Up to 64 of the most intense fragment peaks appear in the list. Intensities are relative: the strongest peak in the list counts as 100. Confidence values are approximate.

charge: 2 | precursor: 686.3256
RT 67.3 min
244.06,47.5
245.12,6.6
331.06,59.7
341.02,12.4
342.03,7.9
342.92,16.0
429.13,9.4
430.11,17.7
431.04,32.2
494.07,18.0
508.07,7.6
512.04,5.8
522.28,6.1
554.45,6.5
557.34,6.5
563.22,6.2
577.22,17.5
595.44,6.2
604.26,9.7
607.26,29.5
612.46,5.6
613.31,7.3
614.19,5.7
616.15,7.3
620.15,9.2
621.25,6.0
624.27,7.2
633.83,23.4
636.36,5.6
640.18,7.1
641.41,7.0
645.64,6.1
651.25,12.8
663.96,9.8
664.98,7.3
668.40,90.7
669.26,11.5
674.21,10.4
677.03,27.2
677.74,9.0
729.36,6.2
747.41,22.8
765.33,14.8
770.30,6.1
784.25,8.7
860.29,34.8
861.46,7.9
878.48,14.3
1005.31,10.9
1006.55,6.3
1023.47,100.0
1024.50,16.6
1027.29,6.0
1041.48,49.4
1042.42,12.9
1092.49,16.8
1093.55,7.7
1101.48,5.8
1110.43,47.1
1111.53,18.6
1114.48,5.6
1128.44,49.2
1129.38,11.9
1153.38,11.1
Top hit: EQKTDYLYSPQ (0.99)
PTMs: none
Molecular formula: C61H90N14O22
Mass error: +0.9 ppm
Intensity explained: 49%
Bonds covered: 6 of 10
Precursor neutral mass: 1370.637 Da
Explained peaks: b8-H2O 1023.47, y3 331.06, b8 1041.48, b9 1128.44, y2 244.06, b9-H2O 1110.43, b7-H2O 860.29, y5 607.26, b9-H2O iso1 1111.53, y4 494.07, b8-H2O iso1 1024.50, b6 765.33, b7 878.48, b8 iso1 1042.42, b9 iso1 1129.38, y6 770.30, y9 1114.48

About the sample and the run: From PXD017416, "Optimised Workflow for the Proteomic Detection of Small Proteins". Experimental condition: organism: Bacillus subtilis; strain: 168 trp+; material: cells; extract: Arg-C digest; method: LTQ Orbitrap Elite, CID. Fragmentation: CID. Low-resolution MS/MS; allow 0.5 m/z on fragment masses.